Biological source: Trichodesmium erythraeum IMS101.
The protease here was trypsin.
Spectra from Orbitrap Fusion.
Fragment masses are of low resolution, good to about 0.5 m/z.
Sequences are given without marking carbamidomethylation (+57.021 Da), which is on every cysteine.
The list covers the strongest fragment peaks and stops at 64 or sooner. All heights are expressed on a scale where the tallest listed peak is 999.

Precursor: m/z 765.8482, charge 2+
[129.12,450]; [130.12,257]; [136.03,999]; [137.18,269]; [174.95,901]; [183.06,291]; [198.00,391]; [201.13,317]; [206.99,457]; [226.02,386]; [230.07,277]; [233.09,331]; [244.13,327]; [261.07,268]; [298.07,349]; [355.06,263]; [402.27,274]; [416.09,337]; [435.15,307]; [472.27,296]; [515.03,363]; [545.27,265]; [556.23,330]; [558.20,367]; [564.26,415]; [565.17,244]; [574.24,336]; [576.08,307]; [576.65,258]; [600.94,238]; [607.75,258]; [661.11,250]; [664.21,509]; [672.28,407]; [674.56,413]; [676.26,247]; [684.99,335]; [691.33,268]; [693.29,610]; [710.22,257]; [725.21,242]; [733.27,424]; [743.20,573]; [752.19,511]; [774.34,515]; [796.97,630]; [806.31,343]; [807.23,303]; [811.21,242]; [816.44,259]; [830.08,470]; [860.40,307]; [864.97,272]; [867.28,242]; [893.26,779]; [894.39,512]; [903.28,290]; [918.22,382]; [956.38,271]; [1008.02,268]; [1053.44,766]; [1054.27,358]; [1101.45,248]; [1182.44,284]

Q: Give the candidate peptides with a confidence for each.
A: YANECSLEEFIR (confident, 99%)

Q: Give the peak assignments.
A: 174.95 is y(1), 206.99 is a(2), 435.15 is y(3), 564.26 is y(4), 676.26 is y(5)-NH3, 693.29 is y(5), 725.21 is b(6), 806.31 is y(6), 893.26 is y(7), 894.39 is y(7)+i, 1053.44 is y(8), 1054.27 is y(8)+i, 1182.44 is y(9)

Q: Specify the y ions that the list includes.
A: y1, y3, y4, y5, y6, y7, y8 and y9.

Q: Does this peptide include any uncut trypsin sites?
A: No site was missed.

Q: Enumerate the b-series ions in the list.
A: b6.

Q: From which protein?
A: Peptidase M48, Ste24p (Tery_0762, Q117Y5), residues 209 to 220.